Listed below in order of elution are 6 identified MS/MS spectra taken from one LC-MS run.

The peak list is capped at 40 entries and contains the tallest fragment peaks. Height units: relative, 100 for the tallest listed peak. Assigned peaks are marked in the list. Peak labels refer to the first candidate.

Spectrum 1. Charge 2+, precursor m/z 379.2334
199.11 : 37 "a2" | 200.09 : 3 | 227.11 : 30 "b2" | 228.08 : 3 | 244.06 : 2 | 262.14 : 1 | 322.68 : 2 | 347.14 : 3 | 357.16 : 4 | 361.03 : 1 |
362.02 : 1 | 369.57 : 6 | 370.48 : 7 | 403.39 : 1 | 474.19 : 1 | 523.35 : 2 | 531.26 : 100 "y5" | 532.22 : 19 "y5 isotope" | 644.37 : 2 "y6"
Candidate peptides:
- LIGAQQK | 99%
Modifications: none
Monoisotopic mass: 756.4494 Da
Bonds covered: 2 of 6
Order not fixed by the main ion series: G3-K7

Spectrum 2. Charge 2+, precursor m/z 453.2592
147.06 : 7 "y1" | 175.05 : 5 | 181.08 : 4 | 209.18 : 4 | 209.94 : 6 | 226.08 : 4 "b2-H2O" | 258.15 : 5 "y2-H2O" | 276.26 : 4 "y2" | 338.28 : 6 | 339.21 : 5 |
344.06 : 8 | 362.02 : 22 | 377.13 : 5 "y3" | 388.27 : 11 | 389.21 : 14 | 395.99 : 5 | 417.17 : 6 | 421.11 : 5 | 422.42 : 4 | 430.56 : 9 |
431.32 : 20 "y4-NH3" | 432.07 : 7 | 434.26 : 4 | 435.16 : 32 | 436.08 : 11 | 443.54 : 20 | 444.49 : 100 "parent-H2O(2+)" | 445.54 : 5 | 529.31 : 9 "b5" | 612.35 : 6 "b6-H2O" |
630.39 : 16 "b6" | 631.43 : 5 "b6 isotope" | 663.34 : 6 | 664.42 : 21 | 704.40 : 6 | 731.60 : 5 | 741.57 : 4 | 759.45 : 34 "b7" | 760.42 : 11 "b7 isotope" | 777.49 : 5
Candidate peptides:
- RSLTATEK | 90%
Modifications: none
Monoisotopic mass: 904.4978 Da
Bonds covered: 3 of 7
Protein's organism: Acidithiobacillus caldus
Order not fixed by the main ion series: R1-A5

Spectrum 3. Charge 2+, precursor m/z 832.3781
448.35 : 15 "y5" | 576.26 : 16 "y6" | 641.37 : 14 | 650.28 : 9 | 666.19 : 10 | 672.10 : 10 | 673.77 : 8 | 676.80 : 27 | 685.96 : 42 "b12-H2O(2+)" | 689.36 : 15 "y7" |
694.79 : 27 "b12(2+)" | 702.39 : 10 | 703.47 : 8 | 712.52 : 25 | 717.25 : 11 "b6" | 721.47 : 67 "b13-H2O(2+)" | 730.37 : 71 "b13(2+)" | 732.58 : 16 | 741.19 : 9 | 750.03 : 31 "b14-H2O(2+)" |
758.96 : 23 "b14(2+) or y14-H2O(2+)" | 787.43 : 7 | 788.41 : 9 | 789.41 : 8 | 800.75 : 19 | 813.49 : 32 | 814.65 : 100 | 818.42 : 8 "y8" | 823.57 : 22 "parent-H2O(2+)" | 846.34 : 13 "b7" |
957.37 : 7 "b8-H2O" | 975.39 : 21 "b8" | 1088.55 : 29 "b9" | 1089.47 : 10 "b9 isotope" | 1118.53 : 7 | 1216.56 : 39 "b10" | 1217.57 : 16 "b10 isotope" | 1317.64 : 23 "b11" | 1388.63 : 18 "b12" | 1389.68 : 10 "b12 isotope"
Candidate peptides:
- ERSESQEELQTAAGE | 99%
Modifications: none
Monoisotopic mass: 1662.7333 Da
Bonds covered: 8 of 14
Protein's organism: Acidithiobacillus caldus
Order not fixed by the main ion series: E1-Q6, G14-E15

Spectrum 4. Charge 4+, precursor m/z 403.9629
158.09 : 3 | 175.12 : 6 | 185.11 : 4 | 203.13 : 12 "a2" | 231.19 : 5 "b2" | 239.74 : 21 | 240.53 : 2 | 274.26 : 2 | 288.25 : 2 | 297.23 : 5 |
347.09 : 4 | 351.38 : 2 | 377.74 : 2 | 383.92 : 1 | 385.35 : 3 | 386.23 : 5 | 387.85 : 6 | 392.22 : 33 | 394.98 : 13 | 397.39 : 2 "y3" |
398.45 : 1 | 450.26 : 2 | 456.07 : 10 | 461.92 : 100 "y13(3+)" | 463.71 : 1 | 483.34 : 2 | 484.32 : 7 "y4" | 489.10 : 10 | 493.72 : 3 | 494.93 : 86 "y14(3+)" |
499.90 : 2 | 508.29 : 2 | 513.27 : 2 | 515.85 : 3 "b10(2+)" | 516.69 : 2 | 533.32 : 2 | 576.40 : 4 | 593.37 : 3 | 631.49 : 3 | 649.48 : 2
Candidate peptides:
- MVSRVDGNGNVSIHK | 98%
Modifications: none
Monoisotopic mass: 1611.8151 Da
Bonds covered: 5 of 14
Order not fixed by the main ion series: S3-N10, I13-K15

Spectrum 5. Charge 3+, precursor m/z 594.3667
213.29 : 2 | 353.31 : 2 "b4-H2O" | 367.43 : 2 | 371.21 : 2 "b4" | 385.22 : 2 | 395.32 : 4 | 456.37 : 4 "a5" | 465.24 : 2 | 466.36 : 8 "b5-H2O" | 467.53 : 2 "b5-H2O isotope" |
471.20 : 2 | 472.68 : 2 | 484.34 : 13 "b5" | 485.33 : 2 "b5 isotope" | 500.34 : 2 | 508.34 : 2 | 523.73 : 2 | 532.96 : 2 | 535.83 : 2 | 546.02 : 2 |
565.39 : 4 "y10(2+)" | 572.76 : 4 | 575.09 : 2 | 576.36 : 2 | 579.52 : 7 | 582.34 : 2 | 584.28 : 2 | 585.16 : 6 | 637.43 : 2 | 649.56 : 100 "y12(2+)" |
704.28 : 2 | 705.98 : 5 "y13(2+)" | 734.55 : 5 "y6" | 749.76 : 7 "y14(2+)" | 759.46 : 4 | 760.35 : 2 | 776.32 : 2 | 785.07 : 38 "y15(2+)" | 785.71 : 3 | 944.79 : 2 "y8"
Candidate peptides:
- IVASLPAGQPIPVLLHR | 99%
Modifications: none
Monoisotopic mass: 1780.0723 Da
Bonds covered: 7 of 16
Order not fixed by the main ion series: I1-V2, P6-A7, G8-Q9, P10-I11, P12-R17

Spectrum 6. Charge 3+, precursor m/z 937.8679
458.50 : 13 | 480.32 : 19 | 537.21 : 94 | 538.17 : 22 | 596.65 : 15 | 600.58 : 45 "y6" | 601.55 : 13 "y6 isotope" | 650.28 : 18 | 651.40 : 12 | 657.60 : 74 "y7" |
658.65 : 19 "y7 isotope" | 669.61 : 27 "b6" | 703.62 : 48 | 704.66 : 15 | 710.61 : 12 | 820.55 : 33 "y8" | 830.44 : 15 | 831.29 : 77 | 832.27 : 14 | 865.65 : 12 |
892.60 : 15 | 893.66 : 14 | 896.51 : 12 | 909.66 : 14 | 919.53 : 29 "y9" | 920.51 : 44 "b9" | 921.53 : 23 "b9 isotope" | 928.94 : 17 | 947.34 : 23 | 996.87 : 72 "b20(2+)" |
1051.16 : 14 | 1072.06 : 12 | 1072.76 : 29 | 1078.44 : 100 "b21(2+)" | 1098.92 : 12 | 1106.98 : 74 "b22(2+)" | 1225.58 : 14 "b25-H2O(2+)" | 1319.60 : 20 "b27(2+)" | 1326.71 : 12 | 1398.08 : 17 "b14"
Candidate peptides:
- LQVVQTPPGPPVLAPVVAEVYGPSAAVR | 90%
Modifications: none
Monoisotopic mass: 2810.5695 Da
Bonds covered: 8 of 27
Protein's organism: Acidithiobacillus caldus
Order not fixed by the main ion series: L1-T6, P7-G9, P10-A14, P15-E19, P23-V27

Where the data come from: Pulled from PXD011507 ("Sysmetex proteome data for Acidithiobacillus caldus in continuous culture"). The sample originates from Acidithiobacillus caldus. Protease for the digest: trypsin. Setup: LTQ Orbitrap Elite, CID. Fragments were measured at unit resolution, so match them within 0.5 m/z.